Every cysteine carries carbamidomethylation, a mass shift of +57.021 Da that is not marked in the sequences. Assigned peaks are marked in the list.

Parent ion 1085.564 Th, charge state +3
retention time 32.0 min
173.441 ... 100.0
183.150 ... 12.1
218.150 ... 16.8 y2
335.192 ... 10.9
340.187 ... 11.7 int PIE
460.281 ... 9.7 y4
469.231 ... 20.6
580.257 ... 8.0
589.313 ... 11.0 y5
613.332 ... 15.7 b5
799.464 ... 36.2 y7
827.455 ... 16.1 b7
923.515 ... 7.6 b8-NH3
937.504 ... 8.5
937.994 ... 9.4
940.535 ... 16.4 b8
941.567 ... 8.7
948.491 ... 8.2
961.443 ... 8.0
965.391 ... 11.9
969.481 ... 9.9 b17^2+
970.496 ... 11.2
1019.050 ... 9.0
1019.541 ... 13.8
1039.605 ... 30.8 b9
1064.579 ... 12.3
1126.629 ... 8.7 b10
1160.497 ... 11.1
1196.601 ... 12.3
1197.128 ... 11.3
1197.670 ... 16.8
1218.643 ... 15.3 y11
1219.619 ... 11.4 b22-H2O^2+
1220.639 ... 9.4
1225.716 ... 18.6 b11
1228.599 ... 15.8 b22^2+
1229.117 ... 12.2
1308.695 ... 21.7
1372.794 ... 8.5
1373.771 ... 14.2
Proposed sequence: VLREDTILVSVM(ox)HANNEVGSFQPIEEIAK (0.90)
Modified residues: oxidation on M12; Bond coverage: 12 of 28; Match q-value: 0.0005; Species: Fusobacterium nucleatum; Neutral mass: 3253.670 Da; Residues the ladder does not order: V1-D5, T6-I7, M12-E17, G19-Q22, P23-I24, E26-I27, A28-K29

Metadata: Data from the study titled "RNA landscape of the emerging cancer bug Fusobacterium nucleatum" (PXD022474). The sample originates from Fusobacterium nucleatum subsp. nucleatum ATCC 23726. The study maps the RNA landscape of Fusobacterium nucleatum and tests the regulatory sRNA FoxI by proteomics. Total protein or outer membrane fractions were analysed from bacteria carrying an empty vector, a FoxI overexpression plasmid, or a plasmid expressing the mutant FoxI-3C, with a gel region of interest analysed. Experimental condition: strain: ATCC 23726. Proteins were subjected to digestion with trypsin. Instrument: Orbitrap Fusion; fragmentation: HCD.